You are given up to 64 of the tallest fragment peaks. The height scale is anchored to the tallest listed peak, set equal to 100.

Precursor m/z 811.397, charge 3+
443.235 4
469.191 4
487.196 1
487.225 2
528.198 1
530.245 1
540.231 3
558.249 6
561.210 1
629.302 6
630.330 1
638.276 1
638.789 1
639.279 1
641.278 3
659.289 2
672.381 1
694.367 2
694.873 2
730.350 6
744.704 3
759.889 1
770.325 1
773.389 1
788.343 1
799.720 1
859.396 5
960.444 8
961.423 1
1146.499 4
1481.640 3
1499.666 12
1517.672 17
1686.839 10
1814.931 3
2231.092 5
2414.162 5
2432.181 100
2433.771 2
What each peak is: 694.367: y13^2+ | 1686.839: y16 +PSD | 1814.931: y17 +K | 2231.092: y23 | 1146.499: b13 | 2432.181: precursor | 694.873: y13^2+ iso1
Best match: [Carbamidomethyl]-GSSGGSGAKPSDTASEATRPATLNR
Estimated confidence: long shot
Observed mass: 2431.169 Da

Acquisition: The biological source of the sample is Mus musculus. Cell lysis, YBX1 immunoprecipitation, SDS-PAGE, in-gel reduction (DTT), alkylation (iodoacetamide) and trypsin digestion, peptide extraction with acetonitrile/formic acid; LC-MS/MS on Q Exactive HF. Experimental condition: material: bone marrow myeloma cells; treatment: immunoprecipitation with anti-YBX1 antibody; extract: YBX1 immunoprecipitate, in-gel trypsin digest. Cleaved with trypsin. Acquisition: CID on Q Exactive HF.